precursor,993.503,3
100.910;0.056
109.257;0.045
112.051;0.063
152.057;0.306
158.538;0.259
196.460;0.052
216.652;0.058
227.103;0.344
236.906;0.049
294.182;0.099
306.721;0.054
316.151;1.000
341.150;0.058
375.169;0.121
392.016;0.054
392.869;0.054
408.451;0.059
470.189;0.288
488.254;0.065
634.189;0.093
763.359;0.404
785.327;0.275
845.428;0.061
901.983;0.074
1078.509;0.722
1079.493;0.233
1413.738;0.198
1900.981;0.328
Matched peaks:
316.15  y3 +PEA
785.33  y7
1078.51  y10 +PPV
375.17  b3 +LM[Oxidation]N
488.25  b4 +L
1900.98  b18
227.10  PE internal
294.18  VPP internal
470.19  PDQE internal
First choice: LM[Oxidation]NLPAPNPEAPREGVVVPPVPDQEPEA, probability 0.60
Neutral mass: 2977.487 Da

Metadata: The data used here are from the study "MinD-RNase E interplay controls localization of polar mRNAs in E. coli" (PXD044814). This one is from Escherichia coli. Sample conditions: strain: chi1488 (minicell-producing); material: minicells (cell poles); extract: anti-GFP pull-down of MS2-GFP-bound RNA, on-bead tryptic digest. Peptides were produced with trypsin as the protease. Instrument = Q Exactive Plus. Note that fragments of known charge are reported as if singly charged.